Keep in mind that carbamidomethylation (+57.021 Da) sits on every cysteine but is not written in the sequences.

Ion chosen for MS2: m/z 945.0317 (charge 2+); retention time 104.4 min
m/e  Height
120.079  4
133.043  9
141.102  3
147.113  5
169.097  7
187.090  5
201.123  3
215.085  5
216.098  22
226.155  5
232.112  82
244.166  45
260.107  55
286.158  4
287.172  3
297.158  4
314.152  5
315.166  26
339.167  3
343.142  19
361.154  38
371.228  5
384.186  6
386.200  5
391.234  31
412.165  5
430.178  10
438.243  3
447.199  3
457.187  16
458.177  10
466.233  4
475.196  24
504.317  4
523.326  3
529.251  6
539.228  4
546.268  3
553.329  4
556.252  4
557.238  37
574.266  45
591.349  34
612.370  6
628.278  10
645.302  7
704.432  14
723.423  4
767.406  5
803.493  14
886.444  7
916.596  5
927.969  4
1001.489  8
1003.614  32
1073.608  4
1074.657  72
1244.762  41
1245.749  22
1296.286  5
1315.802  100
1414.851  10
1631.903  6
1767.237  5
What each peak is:
1315.802	y13
232.112	a2
1074.657	y10
260.107	b2
574.266	b5
244.166	y2
1244.762	y12
361.154	b3
557.238	b5-NH3
591.349	y5
1003.614	y9
391.234	y3
315.166	int. VTN
475.196	b4
216.098	int. TN
343.142	b3-H2O
457.187	b4-H2O
704.432	y6
628.278	b6-NH3
133.043	a1
645.302	b6
886.444	b9
147.113	y1
386.200	int. TNVA
226.155	y2-H2O
371.228	int. ASLV
504.317	y4
297.158	int. VTN-H2O
120.079	F immonium
556.252	b5-H2O
546.268	a5
447.199	a4
201.123	int. VT
Assignment: CVTNVAGLASLVISLFPK [confident, 99%]
Modifications: only the fixed ones | Calculated mass: 1888.0492 Da | Intensity explained: 81% | Bond coverage: 13 of 17 | Source protein: TMEM205-like domain-containing protein (PF3D7_1237700, Q8I546) | Location: 10-27 | Protein's organism: Plasmodium falciparum | Measured neutral mass: 1888.049 Da | Order not fixed by the main ion series: C1-V2, G7-L8, S10-V12

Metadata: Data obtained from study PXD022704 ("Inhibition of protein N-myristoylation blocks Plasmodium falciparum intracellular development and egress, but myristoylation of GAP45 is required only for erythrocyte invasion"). The sample was prepared from Plasmodium falciparum 3D7. The study tests how inhibiting N-myristoyltransferase with IMP-1002 during schizogony affects protein myristoylation in synchronized blood-stage Plasmodium falciparum. Parasites were metabolically labelled with the myristic acid analogue YnMyr for 11 hours (34 to 45 hours post-invasion) in the presence of IMP-1002 or DMSO. Labelled proteins were click-tagged, enriched on neutravidin and quantified label-free, with 3 biological replicates each injected 3 times. Recorded for this sample: strain: 3D7; material: schizont-stage parasites (saponin-lysed infected erythrocytes); treatment: vehicle (DMSO); time: 11 hours labelling, 34 to 45 hours post-invasion; medium: RPMI 1640 with Albumax II; extract: YnMyr-labelled proteins, neutravidin enriched. Peptides were generated by digestion with trypsin. Spectra were acquired on Q Exactive.